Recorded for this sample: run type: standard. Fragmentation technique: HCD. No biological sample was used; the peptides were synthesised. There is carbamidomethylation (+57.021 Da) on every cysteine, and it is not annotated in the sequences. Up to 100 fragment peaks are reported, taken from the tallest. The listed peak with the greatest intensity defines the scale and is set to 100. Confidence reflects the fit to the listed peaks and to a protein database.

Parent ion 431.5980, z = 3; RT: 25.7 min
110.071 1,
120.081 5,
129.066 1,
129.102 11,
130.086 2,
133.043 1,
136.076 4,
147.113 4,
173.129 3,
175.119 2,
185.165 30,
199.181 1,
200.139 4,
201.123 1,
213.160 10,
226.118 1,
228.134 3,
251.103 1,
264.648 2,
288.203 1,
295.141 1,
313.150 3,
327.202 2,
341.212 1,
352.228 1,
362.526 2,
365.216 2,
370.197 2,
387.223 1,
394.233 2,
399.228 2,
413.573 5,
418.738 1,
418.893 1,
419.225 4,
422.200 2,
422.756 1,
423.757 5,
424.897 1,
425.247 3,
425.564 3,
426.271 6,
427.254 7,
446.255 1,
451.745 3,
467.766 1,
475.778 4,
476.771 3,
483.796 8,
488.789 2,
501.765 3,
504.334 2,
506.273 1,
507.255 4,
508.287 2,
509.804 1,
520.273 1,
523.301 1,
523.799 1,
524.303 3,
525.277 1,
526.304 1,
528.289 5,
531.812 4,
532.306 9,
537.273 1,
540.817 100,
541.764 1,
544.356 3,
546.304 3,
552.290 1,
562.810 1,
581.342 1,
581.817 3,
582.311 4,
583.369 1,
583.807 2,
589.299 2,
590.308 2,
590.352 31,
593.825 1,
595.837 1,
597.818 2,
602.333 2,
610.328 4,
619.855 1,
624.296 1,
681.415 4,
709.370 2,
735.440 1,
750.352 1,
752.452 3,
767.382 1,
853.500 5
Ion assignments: 147.113 is y1 +K, 544.356 is y4 +LRQ, 681.415 is y5 +H, 341.212 is y5²⁺, 752.452 is y6 +A, 853.500 is y7 +T, 427.254 is y7²⁺, 483.796 is y8²⁺ +L, 540.817 is y9²⁺ +N, 590.352 is y10²⁺ +V, 213.160 is b2 +LV, 327.202 is b3 +N, 129.102 is y1-H2O, 130.086 is y1-NH3, 418.738 is y7-NH3²⁺, 531.812 is y9-H2O²⁺, 532.306 is y9-NH3²⁺, 581.342 is y10-H2O²⁺, 524.303 is b5-NH3, 422.756 is b8-H2O²⁺, 185.165 is a2, 200.139 is int. NL-CO, 228.134 is int. NL, 110.071 is immonium H
Assignment: LVNLTAHLRQK
Estimated confidence: almost certain, 99%
Formula: C57H101N19O15 | Calculated mass: 1291.7725 Da | Precursor error: -0.2 ppm | Matched intensity: 63% | Bonds covered: 8 of 10 | Stretches of unproven order: L8-Q10